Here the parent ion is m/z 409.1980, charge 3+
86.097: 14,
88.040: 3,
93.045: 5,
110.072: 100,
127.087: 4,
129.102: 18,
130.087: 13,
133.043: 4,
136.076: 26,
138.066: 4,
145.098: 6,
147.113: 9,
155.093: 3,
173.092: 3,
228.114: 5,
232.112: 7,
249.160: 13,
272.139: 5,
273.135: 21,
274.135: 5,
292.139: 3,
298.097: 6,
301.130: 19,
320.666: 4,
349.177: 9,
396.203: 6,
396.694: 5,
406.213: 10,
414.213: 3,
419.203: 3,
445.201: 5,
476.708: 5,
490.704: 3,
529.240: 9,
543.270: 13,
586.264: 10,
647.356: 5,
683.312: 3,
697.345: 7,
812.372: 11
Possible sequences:
1. HYIDGPHC[+57.0215]VK 99%
Mods: carbamidomethylation on C8; Formula: C54H80N16O15S; Calculated mass: 1224.5710 Da; Precursor mass error: +1.0 ppm; Matched intensity: 81%; Bonds covered: 8 of 9; Protein: Epidermal growth factor receptor (EGFR, P00533); Taxon: Homo sapiens; Measured neutral mass: 1224.572 Da
Fragment assignments:
86.097: 14 (Imm-L/I),
88.040: 3 (Imm-D),
93.045: 5 (?),
110.072: 100 (Imm-H),
127.087: 4 (?),
129.102: 18 (y1-H2O+),
130.087: 13 (y1-NH3+),
133.043: 4 (Imm-C(cam)),
136.076: 26 (Imm-Y),
138.066: 4 (?),
145.098: 6 (?),
147.113: 9 (y1+),
155.093: 3 (?),
173.092: 3 (?),
228.114: 5 (?),
232.112: 7 (?),
249.160: 13 (?),
272.139: 5 (y4++),
273.135: 21 (a2+),
274.135: 5 (?),
292.139: 3 (internal-GPH),
298.097: 6 (internal-HC[+57.0215]),
301.130: 19 (b2+),
320.666: 4 (y5++),
349.177: 9 (y6++),
396.203: 6 (b3-H2O+),
396.694: 5 (?),
406.213: 10 (y3+),
414.213: 3 (b3+),
419.203: 3 (?),
445.201: 5 (?),
476.708: 5 (?),
490.704: 3 (b8++),
529.240: 9 (b4+),
543.270: 13 (y4+),
586.264: 10 (b5+),
647.356: 5 (?),
683.312: 3 (b6+),
697.345: 7 (y6+),
812.372: 11 (y7+)

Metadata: The sample analysed here came from Homo sapiens. Recorded for this sample: material: cells; genotype: EGFR S1039A; treatment: EGF; extract: EGFR immunoprecipitate; method: AP-MS, Q Exactive. Method used for fragmentation: HCD.